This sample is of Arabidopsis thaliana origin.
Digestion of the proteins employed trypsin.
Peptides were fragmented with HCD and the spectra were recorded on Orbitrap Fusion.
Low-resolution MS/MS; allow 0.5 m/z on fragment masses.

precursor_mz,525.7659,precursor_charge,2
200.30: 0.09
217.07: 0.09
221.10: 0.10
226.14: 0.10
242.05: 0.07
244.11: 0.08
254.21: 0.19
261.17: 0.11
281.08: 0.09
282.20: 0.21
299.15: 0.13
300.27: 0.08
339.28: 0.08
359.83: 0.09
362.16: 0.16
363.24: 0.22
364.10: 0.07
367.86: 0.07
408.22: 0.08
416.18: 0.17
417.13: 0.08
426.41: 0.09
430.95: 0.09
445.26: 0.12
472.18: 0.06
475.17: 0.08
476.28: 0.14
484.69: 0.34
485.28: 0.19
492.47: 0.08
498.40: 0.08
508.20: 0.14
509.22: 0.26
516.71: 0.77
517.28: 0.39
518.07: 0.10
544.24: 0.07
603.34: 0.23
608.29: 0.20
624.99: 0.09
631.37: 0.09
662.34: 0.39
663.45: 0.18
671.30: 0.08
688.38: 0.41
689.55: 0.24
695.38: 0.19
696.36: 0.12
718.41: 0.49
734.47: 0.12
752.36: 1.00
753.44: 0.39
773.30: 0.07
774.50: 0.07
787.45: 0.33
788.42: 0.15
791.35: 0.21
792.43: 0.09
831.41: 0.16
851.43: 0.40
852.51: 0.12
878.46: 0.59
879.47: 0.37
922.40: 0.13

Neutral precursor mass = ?
1049.517 Da, calculated as (m/z − 1.00728) × 2.

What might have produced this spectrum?
QAVGSVM[+15.9949]TNK (prob. 99%)

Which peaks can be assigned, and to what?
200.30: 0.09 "?"
217.07: 0.09 "?"
221.10: 0.10 "?"
226.14: 0.10 "?"
242.05: 0.07 "?"
244.11: 0.08 "y2-NH3"
254.21: 0.19 "?"
261.17: 0.11 "y2"
281.08: 0.09 "b3-H2O"
282.20: 0.21 "b3-NH3"
299.15: 0.13 "b3"
300.27: 0.08 "?"
339.28: 0.08 "b4-NH3 or y6-H2O(2+)"
359.83: 0.09 "?"
362.16: 0.16 "y3"
363.24: 0.22 "?"
364.10: 0.07 "?"
367.86: 0.07 "y7-H2O(2+)"
408.22: 0.08 "?"
416.18: 0.17 "?"
417.13: 0.08 "?"
426.41: 0.09 "y8(2+)"
430.95: 0.09 "?"
445.26: 0.12 "?"
472.18: 0.06 "?"
475.17: 0.08 "?"
476.28: 0.14 "?"
484.69: 0.34 "?"
485.28: 0.19 "?"
492.47: 0.08 "?"
498.40: 0.08 "?"
508.20: 0.14 "?"
509.22: 0.26 "y4"
516.71: 0.77 "p-H2O(2+)"
517.28: 0.39 "?"
518.07: 0.10 "?"
544.24: 0.07 "?"
603.34: 0.23 "?"
608.29: 0.20 "y5"
624.99: 0.09 "?"
631.37: 0.09 "?"
662.34: 0.39 "?"
663.45: 0.18 "?"
671.30: 0.08 "b7-H2O"
688.38: 0.41 "?"
689.55: 0.24 "?"
695.38: 0.19 "y6"
696.36: 0.12 "?"
718.41: 0.49 "?"
734.47: 0.12 "?"
752.36: 1.00 "y7"
753.44: 0.39 "y7 13C"
773.30: 0.07 "b8-NH3"
774.50: 0.07 "?"
787.45: 0.33 "?"
788.42: 0.15 "?"
791.35: 0.21 "?"
792.43: 0.09 "?"
831.41: 0.16 "?"
851.43: 0.40 "y8"
852.51: 0.12 "y8 13C"
878.46: 0.59 "?"
879.47: 0.37 "?"
922.40: 0.13 "y9"